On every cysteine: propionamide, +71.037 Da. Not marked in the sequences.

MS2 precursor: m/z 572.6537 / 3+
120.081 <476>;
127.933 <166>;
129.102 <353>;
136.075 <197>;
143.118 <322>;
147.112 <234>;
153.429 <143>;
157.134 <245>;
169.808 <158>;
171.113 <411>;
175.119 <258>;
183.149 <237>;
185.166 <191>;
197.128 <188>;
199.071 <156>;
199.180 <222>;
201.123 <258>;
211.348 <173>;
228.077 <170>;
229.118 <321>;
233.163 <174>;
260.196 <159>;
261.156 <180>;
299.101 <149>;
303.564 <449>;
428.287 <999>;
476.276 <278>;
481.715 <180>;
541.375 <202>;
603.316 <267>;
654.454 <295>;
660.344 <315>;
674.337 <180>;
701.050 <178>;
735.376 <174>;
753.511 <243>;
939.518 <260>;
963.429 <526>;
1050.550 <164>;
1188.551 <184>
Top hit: RFGLEGCEVLIPALK
How sure: almost certain
Modified residues: only the fixed ones | Mass error: -2.8 ppm | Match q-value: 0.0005 | Order taken from the database: R1-E5, C7-E8, P12-A13
Annotation: 428.287 [y4+], 963.429 [b8+], 120.081 [imm(F)], 129.102 [y1-H2O+], 660.344 [b6+], 654.454 [y6+], 603.316 [b5+], 753.511 [y7+], 147.112 [y1+], 541.375 [y5+], 260.196 [y2+]

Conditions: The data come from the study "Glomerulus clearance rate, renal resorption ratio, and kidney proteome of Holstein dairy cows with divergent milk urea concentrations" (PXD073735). The origin of the sample is Bos taurus. Sample conditions: strain: German Holstein; material: kidney cortex and medulla; medium: total mixed ration, 15% crude protein. Protein digestion was performed with trypsin. Spectra from Q Exactive HF.